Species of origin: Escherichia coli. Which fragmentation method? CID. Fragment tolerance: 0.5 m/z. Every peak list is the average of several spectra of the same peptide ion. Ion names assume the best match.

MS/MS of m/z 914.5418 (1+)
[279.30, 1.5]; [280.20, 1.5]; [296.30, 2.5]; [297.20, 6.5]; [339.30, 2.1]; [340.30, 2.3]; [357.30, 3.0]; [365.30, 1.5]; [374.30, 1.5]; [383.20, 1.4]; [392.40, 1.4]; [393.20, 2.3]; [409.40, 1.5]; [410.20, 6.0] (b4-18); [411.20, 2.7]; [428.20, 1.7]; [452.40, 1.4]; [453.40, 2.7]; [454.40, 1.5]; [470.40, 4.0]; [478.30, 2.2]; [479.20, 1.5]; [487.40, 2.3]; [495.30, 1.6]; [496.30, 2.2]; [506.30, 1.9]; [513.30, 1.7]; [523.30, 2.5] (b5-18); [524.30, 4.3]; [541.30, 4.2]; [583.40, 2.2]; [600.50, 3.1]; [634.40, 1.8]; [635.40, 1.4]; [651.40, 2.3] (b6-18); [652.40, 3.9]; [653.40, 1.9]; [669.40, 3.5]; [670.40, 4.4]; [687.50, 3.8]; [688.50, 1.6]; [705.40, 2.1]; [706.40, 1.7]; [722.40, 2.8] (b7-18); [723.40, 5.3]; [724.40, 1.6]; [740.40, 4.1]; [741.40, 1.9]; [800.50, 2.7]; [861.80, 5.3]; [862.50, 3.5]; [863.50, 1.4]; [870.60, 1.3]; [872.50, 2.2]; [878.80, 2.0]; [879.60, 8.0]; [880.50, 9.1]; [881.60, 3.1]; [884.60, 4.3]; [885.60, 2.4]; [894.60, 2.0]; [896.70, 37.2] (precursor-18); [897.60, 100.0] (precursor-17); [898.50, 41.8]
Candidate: NLSLLQAR
Estimated probability: 0.99
Runners-up: none found
Modified residues: none; Molecular formula: C39H71N13O12; Calculated mass: 913.5345 Da; Explained intensity: 43%; Cleavages seen: 0 of 7; Source protein: Outer membrane protein TolC (tolC, P02930); Location: 242-249; Species: Escherichia coli; Stretches of unproven order: N1-R8